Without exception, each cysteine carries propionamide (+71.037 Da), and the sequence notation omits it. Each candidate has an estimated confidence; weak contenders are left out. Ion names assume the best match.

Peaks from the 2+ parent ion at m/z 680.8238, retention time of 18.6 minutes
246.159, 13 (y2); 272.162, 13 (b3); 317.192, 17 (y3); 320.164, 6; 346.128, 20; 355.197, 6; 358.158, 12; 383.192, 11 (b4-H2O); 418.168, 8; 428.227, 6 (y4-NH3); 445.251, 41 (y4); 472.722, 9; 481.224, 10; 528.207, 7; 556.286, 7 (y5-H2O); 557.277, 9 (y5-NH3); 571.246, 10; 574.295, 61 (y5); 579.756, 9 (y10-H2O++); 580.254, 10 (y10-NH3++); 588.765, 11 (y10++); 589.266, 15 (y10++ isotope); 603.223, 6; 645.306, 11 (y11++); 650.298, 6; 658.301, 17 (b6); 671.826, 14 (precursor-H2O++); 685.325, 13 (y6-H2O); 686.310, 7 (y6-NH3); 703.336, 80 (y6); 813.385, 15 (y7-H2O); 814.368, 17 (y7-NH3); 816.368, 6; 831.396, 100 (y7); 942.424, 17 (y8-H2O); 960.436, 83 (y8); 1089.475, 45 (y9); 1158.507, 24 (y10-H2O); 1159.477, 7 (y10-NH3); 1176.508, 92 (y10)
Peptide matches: {"ALSEEQEEQAAR": "99%"}
Formula: C54H89N17O24
Calculated mass: 1359.6266 Da
Explained intensity: 88%
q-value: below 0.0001
Protein: PHD finger protein 24 (PHF24, Q9UPV7)
Precursor neutral mass: 1359.633 Da

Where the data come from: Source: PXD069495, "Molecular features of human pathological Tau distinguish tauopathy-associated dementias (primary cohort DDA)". Sample species: Homo sapiens. The sample: material: cerebral cortex; clinical group: Alzheimer disease; extract: sarkosyl-insoluble fraction. Digestion was done with trypsin. The instrument was timsTOF Pro.